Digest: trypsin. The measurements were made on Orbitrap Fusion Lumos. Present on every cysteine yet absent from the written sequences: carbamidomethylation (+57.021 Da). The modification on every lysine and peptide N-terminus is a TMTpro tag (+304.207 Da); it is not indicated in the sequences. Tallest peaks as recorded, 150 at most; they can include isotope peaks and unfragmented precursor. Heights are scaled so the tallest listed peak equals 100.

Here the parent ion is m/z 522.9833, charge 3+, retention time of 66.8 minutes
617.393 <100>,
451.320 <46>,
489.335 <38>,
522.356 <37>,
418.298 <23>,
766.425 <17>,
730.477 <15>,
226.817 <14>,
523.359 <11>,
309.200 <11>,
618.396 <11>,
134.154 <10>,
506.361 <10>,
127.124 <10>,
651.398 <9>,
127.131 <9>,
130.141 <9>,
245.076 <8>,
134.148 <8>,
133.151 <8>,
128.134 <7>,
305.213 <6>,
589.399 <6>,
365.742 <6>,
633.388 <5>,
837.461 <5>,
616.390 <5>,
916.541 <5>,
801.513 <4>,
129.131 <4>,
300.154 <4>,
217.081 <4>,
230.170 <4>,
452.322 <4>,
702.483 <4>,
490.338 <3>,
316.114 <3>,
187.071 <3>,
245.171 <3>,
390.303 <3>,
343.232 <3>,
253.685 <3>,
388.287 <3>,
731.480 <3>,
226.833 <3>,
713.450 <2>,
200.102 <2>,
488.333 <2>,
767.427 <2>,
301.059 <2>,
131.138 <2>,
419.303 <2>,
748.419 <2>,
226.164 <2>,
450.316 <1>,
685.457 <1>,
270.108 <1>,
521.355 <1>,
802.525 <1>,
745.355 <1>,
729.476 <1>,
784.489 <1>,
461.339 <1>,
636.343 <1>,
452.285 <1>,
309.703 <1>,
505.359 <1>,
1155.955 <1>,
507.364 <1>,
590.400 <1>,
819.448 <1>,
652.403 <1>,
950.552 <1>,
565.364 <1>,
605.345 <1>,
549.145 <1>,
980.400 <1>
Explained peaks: y1 +K = 451.320 | y1^2 = 226.164 | y3 +EA = 651.398 | y4 +D = 766.425 | y5 +A = 837.461 | y6 +L = 950.552 | b1 +L = 418.298 | b2 +A = 489.335 | b3 +Q = 617.393 | b4 +L = 730.477 | b5 +A = 801.513 | b6 +D = 916.541 | y3-H2O = 633.388 | y4-H2O = 748.419 | y5-H2O = 819.448 | b4-NH3 = 713.450 | b5-NH3 = 784.489 | a1 = 390.303 | a2 = 461.339 | a3 = 589.399 | a4 = 702.483 | int AD = 187.071 | int AQ = 200.102 | int DE-CO = 217.081 | int DE = 245.076 | int LAD = 300.154 | int ADE = 316.114 | whole tag = 305.213 | reporter = 127.124 | reporter = 127.131 | reporter = 128.134 | reporter = 129.131 | reporter = 130.141 | reporter = 131.138 | reporter = 133.151 | reporter = 134.148 | reporter = 134.154 | b1 M+1 = 419.303 | y1 M+1 = 452.322 | b2 M+1 = 490.338 | a3 M+1 = 590.400 | b3 M+1 = 618.396 | y3 M+1 = 652.403 | b4 M+1 = 731.480 | y4 M+1 = 767.427
Hits:
* LAQLADEAK	firm, 99%
Modified residues: only the fixed ones | Bond coverage: 7 of 8 | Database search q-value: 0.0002 | Order not shown by the fragments: E7-A8